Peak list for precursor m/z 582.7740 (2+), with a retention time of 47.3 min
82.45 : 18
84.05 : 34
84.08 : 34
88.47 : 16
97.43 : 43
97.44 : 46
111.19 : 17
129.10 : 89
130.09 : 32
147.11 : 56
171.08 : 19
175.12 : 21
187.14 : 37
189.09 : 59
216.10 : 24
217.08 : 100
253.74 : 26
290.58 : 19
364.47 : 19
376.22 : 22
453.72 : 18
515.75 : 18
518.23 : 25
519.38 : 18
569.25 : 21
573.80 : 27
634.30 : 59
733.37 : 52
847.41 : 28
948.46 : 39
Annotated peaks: y1 147.11; y3 376.22; y5 634.30; y6 733.37; y7 847.41; y8 948.46; b2 217.08; y1-H2O 129.10; y1-NH3 130.09; a2 189.09; int. TN 216.10; imm E-H2O 84.05; imm K-NH3 84.08
Candidate: SETNVEETQK (0.99)
Modifications: none
Elemental formula: C46H77N13O22
Calculated mass: 1163.5306 Da
Mass error: +2.4 ppm
Matched intensity: 61%
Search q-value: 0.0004
Protein match: Biorientation of chromosomes in cell division protein 1-like 1 (Bod1l, E9Q6J5)
Protein positions: 680-689

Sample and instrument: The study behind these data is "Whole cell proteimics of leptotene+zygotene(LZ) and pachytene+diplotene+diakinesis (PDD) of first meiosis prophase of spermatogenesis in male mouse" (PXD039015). Origin (species): Mus musculus. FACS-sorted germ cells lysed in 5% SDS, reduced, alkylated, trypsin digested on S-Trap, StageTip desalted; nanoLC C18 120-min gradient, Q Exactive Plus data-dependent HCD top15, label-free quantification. The digestion used trypsin. Fragmentation was carried out by HCD, with Q Exactive Plus as the instrument.